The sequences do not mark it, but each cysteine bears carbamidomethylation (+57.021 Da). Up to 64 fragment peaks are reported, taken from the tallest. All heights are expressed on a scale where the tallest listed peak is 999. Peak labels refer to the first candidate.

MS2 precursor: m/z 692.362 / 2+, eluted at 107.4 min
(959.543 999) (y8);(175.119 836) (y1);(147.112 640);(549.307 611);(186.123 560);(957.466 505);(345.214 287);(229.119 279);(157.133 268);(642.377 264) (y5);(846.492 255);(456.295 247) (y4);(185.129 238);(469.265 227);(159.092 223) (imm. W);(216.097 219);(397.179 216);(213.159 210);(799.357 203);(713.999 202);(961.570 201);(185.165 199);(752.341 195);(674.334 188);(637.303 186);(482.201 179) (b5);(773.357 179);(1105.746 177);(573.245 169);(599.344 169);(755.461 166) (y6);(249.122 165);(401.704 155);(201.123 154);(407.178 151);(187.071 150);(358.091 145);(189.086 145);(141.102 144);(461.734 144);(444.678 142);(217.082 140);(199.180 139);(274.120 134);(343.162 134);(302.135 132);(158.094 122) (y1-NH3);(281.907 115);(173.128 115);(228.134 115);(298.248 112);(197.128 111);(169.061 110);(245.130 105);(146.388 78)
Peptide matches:
1. ATDHGFLWPIAR 99%
Modifications: none
Molecular formula: C65H94N18O16
Backbone bonds with an ion: 6 of 11
Measured neutral mass: 1382.709 Da

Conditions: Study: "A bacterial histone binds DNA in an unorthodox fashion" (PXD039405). The study tests whether the histone-fold protein Bd0055 is an abundant chromatin component in the predatory bacterium Bdellovibrio bacteriovorus. Label-free proteomics was done on whole cell extracts of attack-phase cells and on sucrose-gradient fractions (soluble top fraction versus nucleoid fraction) to measure protein abundance and nucleoid enrichment. This deposit holds whole cell extract runs and top-fraction runs, each in duplicate. Conditions of this sample: organism: Bdellovibrio bacteriovorus; material: cells; extract: whole cell extract; method: Q Exactive, HCD, 120 min gradient. The protease here was trypsin. Note that fragmentation was by HCD.